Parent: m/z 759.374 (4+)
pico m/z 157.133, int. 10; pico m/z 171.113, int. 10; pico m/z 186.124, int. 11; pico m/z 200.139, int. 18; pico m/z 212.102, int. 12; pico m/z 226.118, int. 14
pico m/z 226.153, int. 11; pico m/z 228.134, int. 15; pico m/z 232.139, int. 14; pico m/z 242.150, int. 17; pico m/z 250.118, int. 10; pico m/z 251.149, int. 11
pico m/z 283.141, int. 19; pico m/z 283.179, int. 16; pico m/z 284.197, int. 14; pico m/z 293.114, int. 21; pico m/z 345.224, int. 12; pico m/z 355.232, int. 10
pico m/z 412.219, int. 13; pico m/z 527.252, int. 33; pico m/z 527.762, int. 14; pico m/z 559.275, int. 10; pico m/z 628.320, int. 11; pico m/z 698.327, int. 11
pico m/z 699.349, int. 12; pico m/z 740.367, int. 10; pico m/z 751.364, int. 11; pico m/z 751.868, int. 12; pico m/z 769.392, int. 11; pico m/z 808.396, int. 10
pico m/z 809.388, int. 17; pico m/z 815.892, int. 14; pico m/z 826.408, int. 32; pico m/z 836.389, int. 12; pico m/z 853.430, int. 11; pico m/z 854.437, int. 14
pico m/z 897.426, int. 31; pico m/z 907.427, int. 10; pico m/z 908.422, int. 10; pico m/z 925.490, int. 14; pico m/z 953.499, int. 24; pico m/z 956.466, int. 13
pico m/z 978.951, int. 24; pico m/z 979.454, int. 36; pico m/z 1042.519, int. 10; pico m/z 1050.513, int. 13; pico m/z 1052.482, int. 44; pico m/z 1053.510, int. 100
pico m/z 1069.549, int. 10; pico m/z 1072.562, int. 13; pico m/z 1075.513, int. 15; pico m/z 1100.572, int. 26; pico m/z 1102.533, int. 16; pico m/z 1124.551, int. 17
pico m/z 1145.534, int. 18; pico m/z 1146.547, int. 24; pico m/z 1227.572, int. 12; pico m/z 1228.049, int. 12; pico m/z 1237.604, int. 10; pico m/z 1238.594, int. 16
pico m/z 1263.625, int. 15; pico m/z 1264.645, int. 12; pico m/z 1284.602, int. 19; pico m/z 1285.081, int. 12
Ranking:
1) LGLALNYSVFYYEIQNAPEQAC(cam)HLAK + a sodium ion in place of a proton (+21.982 Da) (site open) | 90%
Protein: 14-3-3 protein gamma (Ywhag, P61982)
Marked peaks: y9 1053.51, y17^2 1052.48, y16^2 13C 979.45, y9^2 527.25, y15^2 897.43, y16^2 978.95, internal NAP 283.14, y2-H2O 200.14, y19^2 1145.53, internal GLA 242.15, y10 1124.55, y11 1238.59, b3 284.20, y14^2 815.89, y8 956.47, y6 699.35, y5 628.32, y13^2 740.37, b4 355.23, b2 171.11

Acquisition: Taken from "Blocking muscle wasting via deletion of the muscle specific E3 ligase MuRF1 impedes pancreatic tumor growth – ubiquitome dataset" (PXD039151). Sample origin: Mus musculus. Conditions of this sample: material: tibialis anterior muscle (pooled); extract: diGly (K-ε-GG) ubiquitin remnant peptide enrichment. The peptides result from digestion with trypsin. Mass spectrometer: Orbitrap Fusion Lumos. Fragmentation method: HCD.